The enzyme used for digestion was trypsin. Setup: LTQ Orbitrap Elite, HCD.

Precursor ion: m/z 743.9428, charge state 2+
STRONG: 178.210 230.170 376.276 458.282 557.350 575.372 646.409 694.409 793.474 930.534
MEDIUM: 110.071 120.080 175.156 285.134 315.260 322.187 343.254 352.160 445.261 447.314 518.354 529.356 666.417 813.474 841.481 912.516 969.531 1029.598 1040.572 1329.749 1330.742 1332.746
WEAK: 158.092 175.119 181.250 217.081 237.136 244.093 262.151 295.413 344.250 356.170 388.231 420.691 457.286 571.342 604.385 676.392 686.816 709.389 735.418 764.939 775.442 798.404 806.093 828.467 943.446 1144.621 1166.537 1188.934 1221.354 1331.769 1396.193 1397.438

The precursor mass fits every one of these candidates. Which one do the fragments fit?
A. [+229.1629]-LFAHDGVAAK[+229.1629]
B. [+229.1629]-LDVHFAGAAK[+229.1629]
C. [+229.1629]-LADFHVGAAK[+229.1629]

[+229.1629]-LDVHFAGAAK[+229.1629], listed as B. Matching b and y ions: 7 for A, 17 for B and 10 for C.

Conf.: 99%
Ions assigned:
| m/z | ion |
|---|---|
| 376.276 | y1 |
| 447.314 | y2 |
| 518.354 | y3 |
| 575.372 | y4 |
| 646.409 | y5 |
| 793.474 | y6 |
| 930.534 | y7 |
| 1029.598 | y8 |
| 1144.621 | y9 |
| 343.254 | b1 |
| 458.282 | b2 |
| 557.350 | b3 |
| 694.409 | b4 |
| 841.481 | b5 |
| 912.516 | b6 |
| 969.531 | b7 |
| 1040.572 | b8 |
| 676.392 | b4-18 |
| 315.260 | a1 |
| 529.356 | a3 |
| 666.417 | a4 |
| 237.136 | int VH |
| 285.134 | int HF |
| 352.160 | int DVH |
| 356.170 | int HFA |
| 110.071 | imm H |
| 120.080 | imm F |
| 230.170 | intact tag |